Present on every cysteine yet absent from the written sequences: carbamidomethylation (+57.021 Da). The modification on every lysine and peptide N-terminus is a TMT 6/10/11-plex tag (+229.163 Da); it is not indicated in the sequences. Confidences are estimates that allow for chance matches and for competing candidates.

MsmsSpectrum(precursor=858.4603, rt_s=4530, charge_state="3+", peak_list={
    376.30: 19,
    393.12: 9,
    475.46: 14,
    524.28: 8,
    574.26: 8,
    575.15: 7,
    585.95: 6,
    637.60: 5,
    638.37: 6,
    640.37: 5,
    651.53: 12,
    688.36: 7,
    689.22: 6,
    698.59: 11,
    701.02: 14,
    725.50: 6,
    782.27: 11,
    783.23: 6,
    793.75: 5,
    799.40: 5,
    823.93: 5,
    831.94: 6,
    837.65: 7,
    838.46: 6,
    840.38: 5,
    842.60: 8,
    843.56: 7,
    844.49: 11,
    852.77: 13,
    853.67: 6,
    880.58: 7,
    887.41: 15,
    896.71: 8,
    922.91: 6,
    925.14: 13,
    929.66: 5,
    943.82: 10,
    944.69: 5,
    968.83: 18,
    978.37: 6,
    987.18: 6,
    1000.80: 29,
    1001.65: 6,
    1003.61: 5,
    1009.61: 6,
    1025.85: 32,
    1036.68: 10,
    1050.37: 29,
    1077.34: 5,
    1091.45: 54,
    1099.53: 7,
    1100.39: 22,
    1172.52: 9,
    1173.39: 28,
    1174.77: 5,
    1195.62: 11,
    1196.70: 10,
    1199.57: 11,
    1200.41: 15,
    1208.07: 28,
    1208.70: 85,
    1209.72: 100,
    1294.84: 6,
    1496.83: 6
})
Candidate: not identified

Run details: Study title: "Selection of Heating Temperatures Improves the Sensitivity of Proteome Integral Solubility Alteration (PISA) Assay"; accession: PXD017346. Species: Homo sapiens. Conditions of this sample: material: cell line lysate. The sample was digested using trypsin. These are CID spectra acquired on Orbitrap Fusion. Fragment masses are of low resolution, good to about 0.5 m/z.